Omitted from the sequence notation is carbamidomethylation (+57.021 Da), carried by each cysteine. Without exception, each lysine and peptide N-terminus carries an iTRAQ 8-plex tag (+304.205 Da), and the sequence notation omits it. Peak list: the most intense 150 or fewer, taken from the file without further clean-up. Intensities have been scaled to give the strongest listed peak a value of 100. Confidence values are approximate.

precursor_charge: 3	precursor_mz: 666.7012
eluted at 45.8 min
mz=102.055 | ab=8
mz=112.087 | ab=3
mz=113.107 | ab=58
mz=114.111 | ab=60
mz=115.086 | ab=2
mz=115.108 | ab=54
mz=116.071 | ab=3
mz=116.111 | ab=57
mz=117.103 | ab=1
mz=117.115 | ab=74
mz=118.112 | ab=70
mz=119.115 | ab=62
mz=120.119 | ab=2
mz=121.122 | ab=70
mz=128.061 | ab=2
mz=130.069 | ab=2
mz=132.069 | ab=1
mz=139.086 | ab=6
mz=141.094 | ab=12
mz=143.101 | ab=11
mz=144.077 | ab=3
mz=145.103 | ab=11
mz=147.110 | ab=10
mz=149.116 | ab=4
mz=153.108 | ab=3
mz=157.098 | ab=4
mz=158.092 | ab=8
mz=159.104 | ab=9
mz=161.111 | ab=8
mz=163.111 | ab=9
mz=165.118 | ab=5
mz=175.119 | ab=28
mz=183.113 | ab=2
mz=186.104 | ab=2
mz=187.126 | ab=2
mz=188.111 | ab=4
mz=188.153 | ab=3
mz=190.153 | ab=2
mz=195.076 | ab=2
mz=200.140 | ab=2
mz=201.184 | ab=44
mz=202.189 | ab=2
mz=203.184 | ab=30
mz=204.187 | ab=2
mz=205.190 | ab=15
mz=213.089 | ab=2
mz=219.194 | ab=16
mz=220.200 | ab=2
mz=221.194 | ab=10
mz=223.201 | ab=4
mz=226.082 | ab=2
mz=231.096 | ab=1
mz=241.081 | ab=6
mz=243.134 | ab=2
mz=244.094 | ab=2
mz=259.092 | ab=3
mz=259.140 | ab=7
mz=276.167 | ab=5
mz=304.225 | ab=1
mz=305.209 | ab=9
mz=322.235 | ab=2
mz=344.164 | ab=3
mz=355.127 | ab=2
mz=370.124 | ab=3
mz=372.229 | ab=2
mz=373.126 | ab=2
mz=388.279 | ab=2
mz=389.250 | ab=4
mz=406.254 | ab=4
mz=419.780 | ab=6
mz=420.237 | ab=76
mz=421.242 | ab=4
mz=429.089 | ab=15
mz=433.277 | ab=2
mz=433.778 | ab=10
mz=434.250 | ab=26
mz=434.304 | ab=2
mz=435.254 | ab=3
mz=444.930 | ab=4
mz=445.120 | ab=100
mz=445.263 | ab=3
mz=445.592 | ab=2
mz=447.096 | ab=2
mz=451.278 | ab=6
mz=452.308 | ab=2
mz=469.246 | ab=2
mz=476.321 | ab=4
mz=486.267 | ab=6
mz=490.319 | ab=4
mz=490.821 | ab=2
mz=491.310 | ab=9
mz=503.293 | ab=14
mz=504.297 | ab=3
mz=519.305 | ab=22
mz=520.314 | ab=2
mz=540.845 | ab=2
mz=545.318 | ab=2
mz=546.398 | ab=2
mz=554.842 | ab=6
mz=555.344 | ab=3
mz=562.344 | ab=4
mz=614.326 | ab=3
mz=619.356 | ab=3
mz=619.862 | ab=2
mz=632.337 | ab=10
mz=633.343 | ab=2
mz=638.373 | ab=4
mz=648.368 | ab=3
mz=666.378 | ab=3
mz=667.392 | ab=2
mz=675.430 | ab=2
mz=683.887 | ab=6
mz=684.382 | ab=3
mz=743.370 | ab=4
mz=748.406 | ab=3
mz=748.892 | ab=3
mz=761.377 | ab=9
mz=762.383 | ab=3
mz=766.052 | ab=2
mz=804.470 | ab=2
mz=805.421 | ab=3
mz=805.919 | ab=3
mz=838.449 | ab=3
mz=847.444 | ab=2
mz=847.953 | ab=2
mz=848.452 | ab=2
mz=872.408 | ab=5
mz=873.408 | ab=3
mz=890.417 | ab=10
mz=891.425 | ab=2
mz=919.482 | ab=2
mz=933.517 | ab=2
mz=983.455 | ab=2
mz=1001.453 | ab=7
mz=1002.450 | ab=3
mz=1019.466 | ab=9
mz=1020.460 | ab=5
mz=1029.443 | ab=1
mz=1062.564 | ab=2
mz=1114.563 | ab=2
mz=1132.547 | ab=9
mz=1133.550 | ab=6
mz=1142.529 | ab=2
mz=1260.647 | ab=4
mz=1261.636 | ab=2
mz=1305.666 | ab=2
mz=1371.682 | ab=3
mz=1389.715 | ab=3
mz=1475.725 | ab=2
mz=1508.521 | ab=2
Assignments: 175.119 -> y1 | 276.167 -> y2 | 389.250 -> y3 | 503.293 -> y4 | 632.337 -> y5 | 761.377 -> y6 | 890.417 -> y7 | 1019.466 -> y8 | 1132.547 -> y9 | 434.250 -> b1 | 433.778 -> b2²⁺ | 490.319 -> b3²⁺ | 554.842 -> b4²⁺ | 619.356 -> b5²⁺ | 683.887 -> b6²⁺ | 748.406 -> b7²⁺ | 805.421 -> b8²⁺ | 158.092 -> y1-NH3 | 259.140 -> y2-NH3 | 372.229 -> y3-NH3 | 486.267 -> y4-NH3 | 614.326 -> y5-H2O | 743.370 -> y6-H2O | 872.408 -> y7-H2O | 1001.453 -> y8-H2O | 406.254 -> a1 | 675.430 -> internal KLE | 804.470 -> internal KLEE | 102.055 -> E immonium | 112.087 -> R-NH3 immonium | 305.209 -> tag ion | 113.107 -> reporter ion | 114.111 -> reporter ion | 115.108 -> reporter ion | 116.111 -> reporter ion | 117.103 -> reporter ion | 117.115 -> reporter ion | 118.112 -> reporter ion | 119.115 -> reporter ion | 120.119 -> reporter ion | 121.122 -> reporter ion | 435.254 -> b1+i | 490.821 -> b3²⁺+i | 504.297 -> y4+i | 555.344 -> b4²⁺+i | 619.862 -> b5²⁺+i | 633.343 -> y5+i | 684.382 -> b6²⁺+i | 762.383 -> y6+i | 805.919 -> b8²⁺+i | 873.408 -> y7-H2O+i | 891.425 -> y7+i | 1002.450 -> y8-H2O+i | 1020.460 -> y8+i | 1133.550 -> y9+i
Best match: EKLEEEENLTR
Confidence: confident
Lower-ranked matches: none close
PTMs: only the fixed ones
Chemical formula: C71[13C]14H144N22[15N]2O30
Calculated monoisotopic mass: 1997.0891 Da
Precursor error: -3.6 ppm
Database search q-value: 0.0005
Protein match: Leucine zipper protein 1 (Luzp1, Q9ESV1)
Protein positions: 94-104

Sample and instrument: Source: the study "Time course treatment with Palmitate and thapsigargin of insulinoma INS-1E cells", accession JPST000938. The sample under study is from Rattus rattus. Experimental condition: material: INS-1E insulinoma cells; strain: INS-1E. For digestion, trypsin was used. MS/MS on LTQ Orbitrap Velos, fragmentation by HCD.